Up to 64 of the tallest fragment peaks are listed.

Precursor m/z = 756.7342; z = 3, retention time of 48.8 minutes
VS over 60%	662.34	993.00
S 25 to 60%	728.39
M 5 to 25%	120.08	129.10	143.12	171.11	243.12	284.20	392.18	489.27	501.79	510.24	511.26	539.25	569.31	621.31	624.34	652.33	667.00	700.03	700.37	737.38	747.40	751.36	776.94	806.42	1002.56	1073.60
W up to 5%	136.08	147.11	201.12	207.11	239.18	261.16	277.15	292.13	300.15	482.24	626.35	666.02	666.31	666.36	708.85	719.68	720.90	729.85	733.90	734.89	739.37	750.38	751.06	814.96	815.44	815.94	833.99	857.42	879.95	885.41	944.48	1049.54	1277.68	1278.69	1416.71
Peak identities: 569.31: y5, 733.90: y13^2, 815.44: y14^2 +Y, 879.95: y15^2 +E, 944.48: y16^2 +E, 993.00: y17^2 +P, 662.34: y17^3, 1049.54: y18^2 +I, 700.03: y18^3, 171.11: b2 +GI, 284.20: b3 +I, 143.12: a2, 751.06: precursor-17^3, 392.18: int(EYV), 136.08: Y immonium, 700.37: y18^3 iso1
Best candidate: GIIPEEYVLTRLAEDPAEPR, probability 90%
Molecular formula: C101H162N26O33
Monoisotopic mass: 2267.1798 Da
Cleavages seen: 7 of 19
Neutral mass: 2267.181 Da
Stretches of unproven order: G1-I2, V8-D15, P16-R20

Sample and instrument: Recorded for this sample: run type: standard. Fragmentation was carried out by HCD. No biological sample was used; the peptides were synthesised.